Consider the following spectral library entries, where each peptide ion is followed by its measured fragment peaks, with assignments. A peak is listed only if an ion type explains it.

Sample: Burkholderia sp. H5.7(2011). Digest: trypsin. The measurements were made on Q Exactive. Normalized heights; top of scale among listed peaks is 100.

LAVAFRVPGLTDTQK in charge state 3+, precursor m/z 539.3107
Mz 120.081 intensity 33 annotation imm F,
Mz 129.102 intensity 40 annotation y1-H2O,
Mz 130.086 intensity 14 annotation y1-NH3,
Mz 143.117 intensity 34 annotation int(AV-CO),
Mz 147.112 intensity 24 annotation y1,
Mz 157.133 intensity 99 annotation a2,
Mz 171.112 intensity 14 annotation int(AV),
Mz 185.127 intensity 94 annotation b2,
Mz 258.144 intensity 10 annotation y2-NH3,
Mz 376.218 intensity 23 annotation y3,
Mz 474.280 intensity 9 annotation int(VAFR),
Mz 592.293 intensity 11 annotation y5,
Mz 631.348 intensity 30 annotation y11 2+,
Mz 657.856 intensity 10 annotation y12-H2O 2+,
Mz 658.346 intensity 8 annotation y12-NH3 2+,
Mz 666.865 intensity 100 annotation y12 2+,
Mz 716.398 intensity 97 annotation y13 2+,
Mz 751.917 intensity 35 annotation y14 2+,
Mz 859.448 intensity 26 annotation y8
Estimated probability: 99%